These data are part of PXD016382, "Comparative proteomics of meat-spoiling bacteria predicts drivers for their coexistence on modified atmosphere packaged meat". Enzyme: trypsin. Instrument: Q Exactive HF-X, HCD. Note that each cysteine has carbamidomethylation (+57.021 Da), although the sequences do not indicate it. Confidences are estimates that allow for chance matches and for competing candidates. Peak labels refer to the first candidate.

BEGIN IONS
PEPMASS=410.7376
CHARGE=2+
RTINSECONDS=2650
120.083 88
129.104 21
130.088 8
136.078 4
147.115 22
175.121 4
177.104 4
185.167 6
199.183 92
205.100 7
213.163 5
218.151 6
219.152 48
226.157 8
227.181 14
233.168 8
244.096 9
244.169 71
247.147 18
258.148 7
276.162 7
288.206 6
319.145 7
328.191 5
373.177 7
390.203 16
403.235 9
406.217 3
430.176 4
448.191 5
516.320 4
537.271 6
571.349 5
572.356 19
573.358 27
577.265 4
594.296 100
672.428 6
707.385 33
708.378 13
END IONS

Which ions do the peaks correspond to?
147.115 (y1+), 276.162 (y2+), 390.203 (y3+), 537.271 (y4+), 594.296 (y5+), 707.385 (y6+), 227.181 (b2+), 129.104 (y1-H2O+), 130.088 (y1-NH3+), 258.148 (y2-H2O+), 373.177 (y3-NH3+), 577.265 (y5-NH3+), 199.183 (a2+), 177.104 (internal GF-CO), 205.100 (internal GF), 244.096 (internal NE), 319.145 (internal GFN), 448.191 (internal GFNE), 120.083 (imm. F)

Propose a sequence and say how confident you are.
LLGFNEK (prob. 99%)

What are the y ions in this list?
y1, y2, y3, y4, y5 and y6.

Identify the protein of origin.
Global transcriptional regulator CodY (codY, A0AAW9K762, Carnobacterium maltaromaticum), residues 58 to 64.

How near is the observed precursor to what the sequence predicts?
The mass error is +14.1 ppm, as the calculated m/z is 410.7318.